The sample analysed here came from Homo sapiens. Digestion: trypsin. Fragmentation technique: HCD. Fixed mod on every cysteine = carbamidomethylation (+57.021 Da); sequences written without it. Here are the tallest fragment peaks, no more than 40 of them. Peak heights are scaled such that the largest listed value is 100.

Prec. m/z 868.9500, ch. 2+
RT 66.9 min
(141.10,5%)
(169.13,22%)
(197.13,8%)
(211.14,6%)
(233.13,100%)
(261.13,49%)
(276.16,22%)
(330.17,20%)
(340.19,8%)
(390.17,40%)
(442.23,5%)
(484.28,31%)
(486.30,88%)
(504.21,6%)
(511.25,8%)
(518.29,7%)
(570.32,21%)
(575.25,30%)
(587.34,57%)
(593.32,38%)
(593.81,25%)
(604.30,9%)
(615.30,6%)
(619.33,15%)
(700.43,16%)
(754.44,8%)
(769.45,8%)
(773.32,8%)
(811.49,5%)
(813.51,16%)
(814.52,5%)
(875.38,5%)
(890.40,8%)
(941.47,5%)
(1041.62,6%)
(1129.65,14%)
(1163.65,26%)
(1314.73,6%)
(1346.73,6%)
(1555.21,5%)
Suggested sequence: (+42.01)-ESVTDHVNLITPLEK (confidence 90%)
Monoisotopic mass: 1735.8992 Da
From protein: Serum amyloid P-component (APCS, P02743)
Species: Homo sapiens
Order not fixed by the main ion series: E1-N8, P12-L13, E14-K15
Fragment ions:
(141.10,5%) [unknown]
(169.13,22%) [unknown]
(197.13,8%) [unknown]
(211.14,6%) [unknown]
(233.13,100%) [unknown]
(261.13,49%) [unknown]
(276.16,22%) [y2]
(330.17,20%) [a3]
(340.19,8%) [PLE internal]
(390.17,40%) [unknown]
(442.23,5%) [unknown]
(484.28,31%) [unknown]
(486.30,88%) [y4]
(504.21,6%) [unknown]
(511.25,8%) [unknown]
(518.29,7%) [unknown]
(570.32,21%) [y5-NH3]
(575.25,30%) [unknown]
(587.34,57%) [y5]
(593.32,38%) [unknown]
(593.81,25%) [unknown]
(604.30,9%) [unknown]
(615.30,6%) [unknown]
(619.33,15%) [unknown]
(700.43,16%) [y6]
(754.44,8%) [unknown]
(769.45,8%) [unknown]
(773.32,8%) [unknown]
(811.49,5%) [unknown]
(813.51,16%) [y7]
(814.52,5%) [unknown]
(875.38,5%) [unknown]
(890.40,8%) [unknown]
(941.47,5%) [unknown]
(1041.62,6%) [unknown]
(1129.65,14%) [unknown]
(1163.65,26%) [unknown]
(1314.73,6%) [unknown]
(1346.73,6%) [unknown]
(1555.21,5%) [unknown]